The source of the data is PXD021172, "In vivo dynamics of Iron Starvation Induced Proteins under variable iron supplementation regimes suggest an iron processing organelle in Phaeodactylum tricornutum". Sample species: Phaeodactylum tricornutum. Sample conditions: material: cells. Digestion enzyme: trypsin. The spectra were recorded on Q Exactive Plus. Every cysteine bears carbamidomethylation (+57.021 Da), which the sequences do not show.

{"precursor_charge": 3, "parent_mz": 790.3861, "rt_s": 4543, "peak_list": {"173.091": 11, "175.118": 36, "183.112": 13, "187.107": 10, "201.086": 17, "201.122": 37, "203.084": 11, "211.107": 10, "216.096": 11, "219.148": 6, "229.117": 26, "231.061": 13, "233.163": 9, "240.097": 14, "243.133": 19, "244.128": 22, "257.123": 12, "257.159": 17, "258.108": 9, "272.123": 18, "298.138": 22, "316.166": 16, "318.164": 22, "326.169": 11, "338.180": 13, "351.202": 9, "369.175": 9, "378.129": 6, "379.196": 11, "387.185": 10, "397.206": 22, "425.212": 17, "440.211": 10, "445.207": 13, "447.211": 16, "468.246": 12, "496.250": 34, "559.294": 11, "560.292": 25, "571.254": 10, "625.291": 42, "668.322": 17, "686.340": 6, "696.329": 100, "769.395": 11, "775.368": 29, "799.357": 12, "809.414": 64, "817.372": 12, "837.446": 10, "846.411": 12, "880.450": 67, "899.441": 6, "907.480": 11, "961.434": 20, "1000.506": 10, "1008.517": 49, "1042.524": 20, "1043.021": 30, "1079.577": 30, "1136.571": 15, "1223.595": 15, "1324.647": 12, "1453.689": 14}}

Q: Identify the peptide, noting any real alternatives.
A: EVSVAEAMVETSQQAIAEASYR - good, 90%

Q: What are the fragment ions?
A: 173.091: int. AE-CO | 175.118: y1 | 187.107: int. VS | 201.086: int. AE | 201.122: a2 | 203.084: int. AM | 211.107: b2-H2O | 216.096: int. SQ | 229.117: b2 | 257.123: int. QQ | 272.123: int. AEA | 298.138: b3-H2O | 338.180: y2 | 387.185: int. SVAE | 397.206: b4-H2O | 425.212: y3 | 468.246: b5-H2O | 496.250: y4 | 625.291: y5 | 668.322: b7-H2O | 686.340: b7 | 696.329: y6 | 799.357: b8-H2O | 809.414: y7 | 817.372: b8 | 880.450: y8 | 1008.517: y9 | 1136.571: y10 | 1223.595: y11 | 1324.647: y12 | 1453.689: y13

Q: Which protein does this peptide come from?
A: Rubredoxin-like domain-containing protein (PHATRDRAFT_50464, B7GE71), residues 331 to 352.